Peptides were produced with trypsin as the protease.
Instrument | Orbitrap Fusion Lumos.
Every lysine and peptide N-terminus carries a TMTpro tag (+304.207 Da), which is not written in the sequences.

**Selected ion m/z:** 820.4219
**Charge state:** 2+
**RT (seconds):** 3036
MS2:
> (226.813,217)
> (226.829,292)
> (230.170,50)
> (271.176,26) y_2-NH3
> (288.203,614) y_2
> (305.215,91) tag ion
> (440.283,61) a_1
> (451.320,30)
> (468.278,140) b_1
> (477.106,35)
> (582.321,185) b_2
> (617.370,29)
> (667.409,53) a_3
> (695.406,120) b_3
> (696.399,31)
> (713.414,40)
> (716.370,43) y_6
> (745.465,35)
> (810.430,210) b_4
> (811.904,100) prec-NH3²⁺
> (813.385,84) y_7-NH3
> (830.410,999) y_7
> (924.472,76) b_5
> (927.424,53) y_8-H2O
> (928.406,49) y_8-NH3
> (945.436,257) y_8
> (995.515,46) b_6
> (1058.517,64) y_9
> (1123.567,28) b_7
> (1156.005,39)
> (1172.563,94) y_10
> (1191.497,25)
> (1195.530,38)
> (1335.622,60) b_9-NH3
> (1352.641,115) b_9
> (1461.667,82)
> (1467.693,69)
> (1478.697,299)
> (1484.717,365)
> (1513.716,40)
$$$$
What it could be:
- YNLN[+0.9840]NAQNDLR [0.99]
Mods: deamidation on N4; Elemental formula: C63[13C]7H111N19[15N]2O24; Precursor mass error: +0.4 ppm; Share of listed intensity explained: 68%; Cleavages seen: 8 of 10; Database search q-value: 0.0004; Protein's organism: Bdellovibrio bacteriovorus; Neutral mass: 1638.829 Da; Order not shown by the fragments: N8-D9, L10-R11